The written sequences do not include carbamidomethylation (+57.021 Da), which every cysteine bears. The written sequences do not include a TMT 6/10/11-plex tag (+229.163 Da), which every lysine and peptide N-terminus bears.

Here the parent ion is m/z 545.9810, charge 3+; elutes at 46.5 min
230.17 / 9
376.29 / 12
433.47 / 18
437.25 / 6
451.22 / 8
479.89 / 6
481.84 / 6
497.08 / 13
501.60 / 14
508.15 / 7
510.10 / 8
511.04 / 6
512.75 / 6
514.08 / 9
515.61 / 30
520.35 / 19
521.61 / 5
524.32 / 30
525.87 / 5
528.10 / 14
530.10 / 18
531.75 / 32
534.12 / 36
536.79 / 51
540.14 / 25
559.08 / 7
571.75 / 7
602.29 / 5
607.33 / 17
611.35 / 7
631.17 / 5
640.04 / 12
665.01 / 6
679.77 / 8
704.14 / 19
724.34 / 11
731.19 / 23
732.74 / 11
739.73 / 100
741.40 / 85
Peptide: LRELCQSSGK - 99%
Modifications: only the fixed ones | Chemical formula: C63[13C]8H124N18[15N]2O21S | Monoisotopic mass: 1634.9180 Da | Share of listed intensity explained: 29% | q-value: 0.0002 | Protein: F-box only protein 21 (FBXO21, O94952) | Protein positions: 62-71 | Protein's organism: Homo sapiens | Order not shown by the fragments: L1-L4
Fragment annotation: 741.40: b4+ | 515.61: b6++ | 540.14: precursor-H2O+++ | 520.35: y3+ | 607.33: y4+ | 376.29: y1+ | 451.22: b5++ | 611.35: b3-NH3+ | 602.29: b8++

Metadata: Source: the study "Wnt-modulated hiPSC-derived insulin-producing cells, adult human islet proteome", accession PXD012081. Source species: Homo sapiens. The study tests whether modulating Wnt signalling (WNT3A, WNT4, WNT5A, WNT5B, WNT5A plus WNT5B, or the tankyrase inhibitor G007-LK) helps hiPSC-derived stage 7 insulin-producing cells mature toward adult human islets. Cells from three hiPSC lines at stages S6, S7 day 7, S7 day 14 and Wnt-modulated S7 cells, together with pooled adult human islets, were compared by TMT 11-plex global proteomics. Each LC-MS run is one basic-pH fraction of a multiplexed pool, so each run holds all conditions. Sample conditions: run type: fraction series; material: hiPSC-derived pancreatic endocrine cells and adult pancreatic islets (mixed in TMT pool); extract: basic pH reversed-phase peptide fraction. The digesting enzyme was trypsin. Which instrument and fragmentation? Orbitrap Fusion and CID. Expect fragment mass errors of up to 0.5 m/z.